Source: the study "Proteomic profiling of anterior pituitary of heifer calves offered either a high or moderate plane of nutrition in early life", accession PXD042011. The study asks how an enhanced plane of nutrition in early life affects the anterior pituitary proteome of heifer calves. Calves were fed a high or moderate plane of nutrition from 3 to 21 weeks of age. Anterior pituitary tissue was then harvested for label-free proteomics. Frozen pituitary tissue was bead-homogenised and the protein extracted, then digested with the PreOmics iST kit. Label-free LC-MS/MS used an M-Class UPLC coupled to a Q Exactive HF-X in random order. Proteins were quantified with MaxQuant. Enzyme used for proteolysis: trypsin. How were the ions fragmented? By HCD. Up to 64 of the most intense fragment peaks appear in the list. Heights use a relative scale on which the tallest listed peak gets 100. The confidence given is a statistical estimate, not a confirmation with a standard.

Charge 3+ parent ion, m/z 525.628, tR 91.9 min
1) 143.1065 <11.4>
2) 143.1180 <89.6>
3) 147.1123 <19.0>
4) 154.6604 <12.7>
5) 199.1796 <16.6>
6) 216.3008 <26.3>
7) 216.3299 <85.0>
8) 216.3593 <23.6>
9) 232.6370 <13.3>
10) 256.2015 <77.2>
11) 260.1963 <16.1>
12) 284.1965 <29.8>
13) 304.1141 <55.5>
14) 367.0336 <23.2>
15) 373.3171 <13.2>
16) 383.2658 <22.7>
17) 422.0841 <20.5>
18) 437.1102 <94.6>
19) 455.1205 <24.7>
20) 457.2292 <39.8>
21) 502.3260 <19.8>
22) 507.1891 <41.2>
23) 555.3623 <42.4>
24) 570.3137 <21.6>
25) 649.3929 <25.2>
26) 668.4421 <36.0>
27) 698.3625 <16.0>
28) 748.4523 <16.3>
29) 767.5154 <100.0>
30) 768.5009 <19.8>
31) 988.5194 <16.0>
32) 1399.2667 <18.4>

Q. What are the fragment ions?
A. y1 147.11, y2 260.20, y4 502.33, y5 649.39, y6 748.45, b3 457.23, b4 570.31, b5 698.36, y8-NH3 988.52

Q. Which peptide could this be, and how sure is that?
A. RWNLQEVFLELK
Estimated confidence: firm, 99%

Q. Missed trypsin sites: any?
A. Cleavage was missed after R1, for a total of 1.

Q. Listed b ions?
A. b3, b4 and b5.